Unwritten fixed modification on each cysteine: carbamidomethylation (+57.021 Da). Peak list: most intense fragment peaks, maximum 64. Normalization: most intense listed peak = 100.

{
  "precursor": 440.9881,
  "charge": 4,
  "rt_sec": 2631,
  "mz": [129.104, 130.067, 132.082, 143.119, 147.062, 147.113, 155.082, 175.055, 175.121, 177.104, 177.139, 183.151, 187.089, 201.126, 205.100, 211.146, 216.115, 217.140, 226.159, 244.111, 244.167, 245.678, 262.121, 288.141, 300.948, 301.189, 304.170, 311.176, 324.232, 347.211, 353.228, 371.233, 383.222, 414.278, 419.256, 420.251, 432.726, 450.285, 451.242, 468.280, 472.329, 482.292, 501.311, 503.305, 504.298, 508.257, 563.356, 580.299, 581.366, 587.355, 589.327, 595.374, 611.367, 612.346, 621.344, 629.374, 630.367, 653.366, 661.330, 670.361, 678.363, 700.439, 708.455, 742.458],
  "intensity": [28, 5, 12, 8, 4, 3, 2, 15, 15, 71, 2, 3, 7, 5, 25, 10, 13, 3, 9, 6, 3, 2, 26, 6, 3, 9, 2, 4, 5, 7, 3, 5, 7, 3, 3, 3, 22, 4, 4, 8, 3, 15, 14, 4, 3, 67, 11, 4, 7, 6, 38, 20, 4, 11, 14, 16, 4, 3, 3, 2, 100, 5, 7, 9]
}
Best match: GWDPKPGEGHLDALLR
Posterior probability: 90%
Modified residues: none | Elemental formula: C79H121N23O23 | Bonds covered: 8 of 15 | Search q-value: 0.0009
Peak assignments: 175.12 -> y1, 216.12 -> a2, 244.11 -> b2, 419.26 -> y7 2+, 472.33 -> y4, 587.36 -> y5, 589.33 -> y11 2+, 653.37 -> y12 2+, 700.44 -> y6

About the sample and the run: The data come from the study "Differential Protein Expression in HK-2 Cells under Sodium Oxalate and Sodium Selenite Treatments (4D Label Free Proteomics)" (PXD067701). Origin (species): Homo sapiens. For digestion, trypsin was used. How were the spectra acquired? On Q Exactive, using HCD.